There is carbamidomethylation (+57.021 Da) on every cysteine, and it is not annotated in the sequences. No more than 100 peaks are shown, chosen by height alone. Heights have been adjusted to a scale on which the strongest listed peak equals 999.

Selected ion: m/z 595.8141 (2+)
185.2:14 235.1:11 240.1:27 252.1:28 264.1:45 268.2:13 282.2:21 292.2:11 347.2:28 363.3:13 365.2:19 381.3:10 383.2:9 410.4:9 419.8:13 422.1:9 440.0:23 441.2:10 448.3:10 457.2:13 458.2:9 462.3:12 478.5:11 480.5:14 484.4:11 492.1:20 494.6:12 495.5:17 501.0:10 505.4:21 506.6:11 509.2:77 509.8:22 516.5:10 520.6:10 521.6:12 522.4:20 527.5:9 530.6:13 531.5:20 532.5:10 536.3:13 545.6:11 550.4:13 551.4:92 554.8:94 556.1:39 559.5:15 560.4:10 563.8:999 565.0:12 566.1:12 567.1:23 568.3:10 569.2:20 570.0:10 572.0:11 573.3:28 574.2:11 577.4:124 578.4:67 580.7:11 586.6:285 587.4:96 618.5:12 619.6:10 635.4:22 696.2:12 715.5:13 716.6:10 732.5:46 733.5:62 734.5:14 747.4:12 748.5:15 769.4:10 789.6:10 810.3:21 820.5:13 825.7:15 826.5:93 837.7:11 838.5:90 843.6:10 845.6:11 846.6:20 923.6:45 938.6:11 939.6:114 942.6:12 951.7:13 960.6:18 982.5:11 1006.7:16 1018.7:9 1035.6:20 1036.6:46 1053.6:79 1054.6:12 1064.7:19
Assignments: {"826.5": "y7", "939.6": "y8", "1053.6": "y9", "252.1": "b2", "810.3": "b7", "923.6": "b8", "1035.6": "y9-H2O", "347.2": "b3-H2O", "586.6": "prec-H2O²⁺", "1054.6": "y9 iso1"}
Potential peptides:
* HNIGNCNILK[+8.0142], near certain, 99%
Matched intensity: 20%; Bonds covered: 5 of 9; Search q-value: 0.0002; Organism: Staphylococcus aureus; Neutral mass: 1189.614 Da

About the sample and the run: The sample was prepared from Staphylococcus aureus subsp. aureus str. Newman. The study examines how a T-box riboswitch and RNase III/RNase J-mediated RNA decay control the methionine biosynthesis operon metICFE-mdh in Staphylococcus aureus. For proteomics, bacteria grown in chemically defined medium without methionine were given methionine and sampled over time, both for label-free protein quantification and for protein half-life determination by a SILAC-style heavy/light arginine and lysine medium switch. Cleaved with trypsin. MS/MS fragmentation: CID. MS2 resolution: low (0.5 m/z tolerance).